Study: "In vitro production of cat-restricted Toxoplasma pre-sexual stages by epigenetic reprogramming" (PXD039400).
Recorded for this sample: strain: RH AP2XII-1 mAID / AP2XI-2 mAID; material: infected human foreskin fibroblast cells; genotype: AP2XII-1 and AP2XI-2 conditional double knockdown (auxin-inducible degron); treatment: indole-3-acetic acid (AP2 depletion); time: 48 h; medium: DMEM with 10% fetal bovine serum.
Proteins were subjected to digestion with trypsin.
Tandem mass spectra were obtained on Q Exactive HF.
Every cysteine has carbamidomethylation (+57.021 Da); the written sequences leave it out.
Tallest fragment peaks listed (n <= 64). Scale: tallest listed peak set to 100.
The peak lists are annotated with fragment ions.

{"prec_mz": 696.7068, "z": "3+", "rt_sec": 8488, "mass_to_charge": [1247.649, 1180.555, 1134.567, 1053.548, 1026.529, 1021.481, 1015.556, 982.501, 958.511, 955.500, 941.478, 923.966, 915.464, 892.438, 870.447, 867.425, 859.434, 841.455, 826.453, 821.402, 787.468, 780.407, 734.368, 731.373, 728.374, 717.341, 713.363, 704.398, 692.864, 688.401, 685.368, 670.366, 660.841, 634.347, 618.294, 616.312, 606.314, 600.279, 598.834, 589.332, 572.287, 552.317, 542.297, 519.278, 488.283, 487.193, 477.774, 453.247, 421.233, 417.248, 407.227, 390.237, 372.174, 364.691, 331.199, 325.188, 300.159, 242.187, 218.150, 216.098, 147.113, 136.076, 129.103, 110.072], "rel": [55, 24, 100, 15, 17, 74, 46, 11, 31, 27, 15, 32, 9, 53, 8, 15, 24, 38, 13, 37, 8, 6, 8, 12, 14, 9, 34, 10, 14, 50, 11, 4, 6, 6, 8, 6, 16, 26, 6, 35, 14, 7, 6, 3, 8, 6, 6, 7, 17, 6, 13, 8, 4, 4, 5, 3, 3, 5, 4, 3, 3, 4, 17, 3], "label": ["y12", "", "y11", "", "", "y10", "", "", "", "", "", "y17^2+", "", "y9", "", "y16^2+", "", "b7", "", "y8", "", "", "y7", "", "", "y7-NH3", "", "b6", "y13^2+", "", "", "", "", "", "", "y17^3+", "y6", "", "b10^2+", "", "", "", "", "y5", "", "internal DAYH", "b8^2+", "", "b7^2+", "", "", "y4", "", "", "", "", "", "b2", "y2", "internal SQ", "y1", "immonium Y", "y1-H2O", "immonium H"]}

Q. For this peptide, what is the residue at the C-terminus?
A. K = lysine.

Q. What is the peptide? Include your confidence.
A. LKLDAYHLLEASQSETAAK
Estimated probability: 99%
Also possible: nothing close
Likely interfering peptide: DKYPNLQVIGGNVVTAAQAK [z=3] - y4 417.248, y5 488.283, y6 589.332, b5 618.294, y7 688.401, b6 731.373, y8 787.468, b7 859.434, y11 1015.556